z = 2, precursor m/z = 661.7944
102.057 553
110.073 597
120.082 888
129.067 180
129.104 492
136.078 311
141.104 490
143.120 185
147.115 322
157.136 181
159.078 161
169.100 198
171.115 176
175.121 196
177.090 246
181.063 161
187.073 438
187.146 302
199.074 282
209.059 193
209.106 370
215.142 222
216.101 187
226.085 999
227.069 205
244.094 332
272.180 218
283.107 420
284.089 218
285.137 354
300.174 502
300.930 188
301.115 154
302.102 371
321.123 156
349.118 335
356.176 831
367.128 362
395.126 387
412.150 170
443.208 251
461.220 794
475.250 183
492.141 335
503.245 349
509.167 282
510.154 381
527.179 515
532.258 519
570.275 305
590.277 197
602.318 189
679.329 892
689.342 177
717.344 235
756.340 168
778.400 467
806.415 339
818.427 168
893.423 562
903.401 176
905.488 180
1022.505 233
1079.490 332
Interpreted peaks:
  102.06 a1
  110.07 imm. H
  120.08 imm. F
  159.08 y2-H2O
  177.09 y2
  187.07 int GE
  209.11 int AH
  216.10 a2
  226.09 b2-H2O
  227.07 b2-NH3
  244.09 b2
  283.11 b3-H2O
  284.09 b3-NH3
  285.14 int HF
  301.12 b3
  302.10 int GED
  356.18 int FAH
  412.15 b4-H2O
  443.21 y4-H2O
  461.22 y4
  503.25 int FAHF
  527.18 b5-H2O
  532.26 y5
  679.33 y6
  778.40 y7
  893.42 y8
  1079.49 y10
Suggested sequence: ENGEDVFAHFSA
Confidence in the match: very high, 99%
Mods: none | Share of listed intensity explained: 56% | Cleavages seen: 8 of 11 | Protein: Cold-shock protein (KII88_07250, A0AB35G037) | Location: 21-32 | Organism: Leuconostoc gelidum | Measured neutral mass: 1321.574 Da

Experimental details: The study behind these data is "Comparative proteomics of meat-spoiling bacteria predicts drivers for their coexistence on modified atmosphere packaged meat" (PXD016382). The sample: material: bacterial cells; medium: meat simulation medium; time: exponential growth phase. The digest was prepared with trypsin. Spectra were recorded on Q Exactive HF-X using HCD fragmentation.